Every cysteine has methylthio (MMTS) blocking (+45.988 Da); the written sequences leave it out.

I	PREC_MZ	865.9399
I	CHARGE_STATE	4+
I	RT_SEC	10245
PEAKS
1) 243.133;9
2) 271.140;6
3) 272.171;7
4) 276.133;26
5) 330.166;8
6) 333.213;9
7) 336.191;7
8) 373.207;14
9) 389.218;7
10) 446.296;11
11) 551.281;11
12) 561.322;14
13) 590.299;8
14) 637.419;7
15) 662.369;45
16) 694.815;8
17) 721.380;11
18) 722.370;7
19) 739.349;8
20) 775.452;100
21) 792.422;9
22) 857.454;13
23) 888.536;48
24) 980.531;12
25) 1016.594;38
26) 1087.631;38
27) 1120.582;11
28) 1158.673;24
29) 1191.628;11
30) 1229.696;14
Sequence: FQIIHNINTNETSLEEGYQAAAQIITDIVSK, 90%
Modifications: none
Molecular formula: C152H242N40O52
Theoretical neutral mass: 3459.7522 Da
Precursor mass error: -6.3 ppm
Explained intensity: 75%
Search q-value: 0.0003
Measured neutral mass: 3459.730 Da
Annotated peaks: 333.213 is y3; 446.296 is y4; 561.322 is y5; 662.369 is y6; 775.452 is y7; 888.536 is y8; 1016.594 is y9; 1087.631 is y10; 1158.673 is y11; 1229.696 is y12; 276.133 is b2; 389.218 is b3; 980.531 is b8; 243.133 is int(LE); 271.140 is int(QAA); 330.166 is int(SLE)

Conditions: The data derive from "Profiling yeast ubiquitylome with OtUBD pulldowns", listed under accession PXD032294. organism=Saccharomyces cerevisiae. Sample conditions: material: whole cell lysate, affinity pulldown eluate; medium: YPD; time: mid-exponential phase. Digestion was done with trypsin. The mass spectrometer used for acquisition was Q Exactive.